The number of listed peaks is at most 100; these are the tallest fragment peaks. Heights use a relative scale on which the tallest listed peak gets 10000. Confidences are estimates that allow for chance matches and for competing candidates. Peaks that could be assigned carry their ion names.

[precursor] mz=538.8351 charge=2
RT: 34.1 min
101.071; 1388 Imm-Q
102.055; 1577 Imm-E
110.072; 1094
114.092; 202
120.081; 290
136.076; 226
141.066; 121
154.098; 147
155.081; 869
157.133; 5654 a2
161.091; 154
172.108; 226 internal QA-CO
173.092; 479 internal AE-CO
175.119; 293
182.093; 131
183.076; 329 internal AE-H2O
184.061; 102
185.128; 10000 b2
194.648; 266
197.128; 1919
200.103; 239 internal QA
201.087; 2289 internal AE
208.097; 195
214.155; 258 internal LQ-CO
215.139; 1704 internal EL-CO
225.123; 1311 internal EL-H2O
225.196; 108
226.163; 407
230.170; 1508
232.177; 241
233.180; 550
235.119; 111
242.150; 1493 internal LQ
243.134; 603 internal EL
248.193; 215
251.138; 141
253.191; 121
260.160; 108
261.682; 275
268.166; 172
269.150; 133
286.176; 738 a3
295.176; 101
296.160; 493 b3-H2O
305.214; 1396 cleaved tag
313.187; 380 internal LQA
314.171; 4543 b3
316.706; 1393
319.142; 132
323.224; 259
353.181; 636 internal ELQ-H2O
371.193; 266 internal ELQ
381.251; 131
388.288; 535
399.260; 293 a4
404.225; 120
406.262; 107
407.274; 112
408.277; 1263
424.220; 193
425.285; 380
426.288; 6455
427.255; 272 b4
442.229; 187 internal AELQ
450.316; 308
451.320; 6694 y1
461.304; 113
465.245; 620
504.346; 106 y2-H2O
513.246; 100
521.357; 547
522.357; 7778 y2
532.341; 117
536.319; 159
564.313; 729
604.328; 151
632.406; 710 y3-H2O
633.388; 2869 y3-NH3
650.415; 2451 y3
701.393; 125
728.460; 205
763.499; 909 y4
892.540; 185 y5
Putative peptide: LAELQAK(+304.21), probability 98%
Modifications: a TMTpro tag on K7
Monoisotopic mass: 1075.6562 Da
Precursor mass error: -0.5 ppm
Backbone bonds with an ion: 5 of 6
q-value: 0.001
Residues the ladder does not order: L1-A2

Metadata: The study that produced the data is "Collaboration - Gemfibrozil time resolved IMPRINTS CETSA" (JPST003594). Sample species: Homo sapiens. Experimental condition: strain: PC3; fraction: 5. Proteins were digested with trypsin. How were the spectra acquired? On Q Exactive, using HCD.